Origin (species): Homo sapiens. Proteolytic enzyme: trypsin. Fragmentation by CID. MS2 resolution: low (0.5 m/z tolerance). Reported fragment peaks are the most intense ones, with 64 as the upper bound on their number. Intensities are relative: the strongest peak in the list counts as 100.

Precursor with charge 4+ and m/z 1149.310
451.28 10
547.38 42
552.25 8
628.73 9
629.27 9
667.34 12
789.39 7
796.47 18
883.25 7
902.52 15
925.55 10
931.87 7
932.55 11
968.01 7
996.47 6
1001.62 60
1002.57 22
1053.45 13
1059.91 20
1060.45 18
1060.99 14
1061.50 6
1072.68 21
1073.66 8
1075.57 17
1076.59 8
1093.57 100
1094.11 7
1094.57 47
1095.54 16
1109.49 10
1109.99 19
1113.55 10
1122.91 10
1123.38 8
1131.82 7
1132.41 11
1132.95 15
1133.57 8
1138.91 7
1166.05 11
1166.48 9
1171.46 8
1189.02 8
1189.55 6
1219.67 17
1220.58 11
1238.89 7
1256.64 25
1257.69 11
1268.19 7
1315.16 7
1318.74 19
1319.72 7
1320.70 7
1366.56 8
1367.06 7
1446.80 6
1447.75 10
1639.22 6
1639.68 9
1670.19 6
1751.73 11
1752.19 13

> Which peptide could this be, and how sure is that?
(+304.21)-QLQDLVAM(+15.99)VQDDDAAQGVISASASNLDDFYPAEEDTK(+304.21)
P(correct): 99%

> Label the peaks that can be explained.
1093.57 = y7, 1001.62 = b6, 547.38 = y7++, 1256.64 = y8, 1002.57 = b6 13C, 1072.68 = b7, 1109.99 = b18++, 1318.74 = b9, 796.47 = y4, 1219.67 = b8, 1075.57 = y7-H2O, 1132.95 = y18++, 902.52 = b5, 1053.45 = y16++, 667.34 = y3, 1220.58 = b8 13C, 1257.69 = y8 13C, 1166.05 = b19++, 1751.73 = b30++, 925.55 = y5, 451.28 = y1, 628.73 = y8++, 1073.66 = b7 13C, 1366.56 = y23++, 552.25 = y2, 1189.02 = y19++, 789.39 = b4, 1319.72 = b9 13C, 1238.89 = y20++, 1315.16 = b23-H2O++, 1446.80 = b10, 1639.22 = y28++, 996.47 = y6